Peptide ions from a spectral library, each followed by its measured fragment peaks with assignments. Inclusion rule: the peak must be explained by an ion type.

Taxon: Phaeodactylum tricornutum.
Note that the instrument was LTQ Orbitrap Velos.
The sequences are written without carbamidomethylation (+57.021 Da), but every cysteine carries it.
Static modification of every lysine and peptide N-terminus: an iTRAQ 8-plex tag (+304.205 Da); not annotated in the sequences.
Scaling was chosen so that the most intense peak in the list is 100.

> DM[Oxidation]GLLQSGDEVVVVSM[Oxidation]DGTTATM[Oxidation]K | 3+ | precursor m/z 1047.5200
199.144:11 = internal-VV
245.077:10 = internal-DE
389.131:28 = internal-SGDE
420.237:11 = b1
451.316:25 = y1
598.350:29 = y2
689.826:25 = y10++
699.398:69 = y3
706.437:11 = y4-CH4SO
719.364:14 = b4-H2O
737.378:37 = b4
739.361:12 = y11++
770.436:48 = y4
788.891:13 = y12++
807.484:11 = y5-CH4SO
850.462:64 = b5
871.484:57 = y5
965.551:11 = y7-CH4SO
972.532:24 = y6
978.521:87 = b6
1026.195:11 = precursor-CH4SO+++
1029.553:54 = y7
1065.554:24 = b7
1080.585:10 = y8-CH4SO
1122.574:10 = b8
1144.580:48 = y8
1227.618:12 = y9-CH4SO
1237.600:21 = b9
1291.617:35 = y9
1314.650:44 = y10-CH4SO
1360.640:17 = y10-H2O
1366.642:68 = b10
1378.647:100 = y10
1413.719:20 = y11-CH4SO
1459.699:10 = y11-H2O
1465.712:64 = b11
1477.716:56 = y11
1512.782:15 = y12-CH4SO
1564.781:59 = b12
1576.780:24 = y12
1663.849:46 = b13
1762.916:31 = b14
Estimated confidence: 99%